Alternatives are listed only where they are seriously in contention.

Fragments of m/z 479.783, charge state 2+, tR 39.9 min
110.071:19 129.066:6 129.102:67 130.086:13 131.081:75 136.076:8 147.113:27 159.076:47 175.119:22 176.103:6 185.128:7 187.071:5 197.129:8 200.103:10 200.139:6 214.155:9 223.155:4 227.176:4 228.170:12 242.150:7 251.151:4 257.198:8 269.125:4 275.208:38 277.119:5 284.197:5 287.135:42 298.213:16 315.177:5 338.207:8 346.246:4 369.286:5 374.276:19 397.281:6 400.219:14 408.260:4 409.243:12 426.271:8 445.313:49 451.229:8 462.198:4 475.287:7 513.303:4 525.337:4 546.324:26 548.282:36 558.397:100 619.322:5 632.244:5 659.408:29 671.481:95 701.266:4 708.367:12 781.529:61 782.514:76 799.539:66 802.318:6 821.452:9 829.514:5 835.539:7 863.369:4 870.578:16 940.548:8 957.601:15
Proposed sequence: EGILAEAKK (confidence 99%)
Mods: none; Matched intensity: 22%; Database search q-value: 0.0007; Neutral mass: 957.551 Da; Order not shown by the fragments: none
Peaks accounted for:
y1-H2O 129.102
y1-NH3 130.086
y1 147.113
a2 159.076
b2 187.071
y2-H2O 257.198
y2 275.208
y3 346.246
y4 475.287
y5 546.324
y6 659.408
y8 829.514

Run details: The peptides come from proteins digested with trypsin. The instrument used was Orbitrap Exploris 480.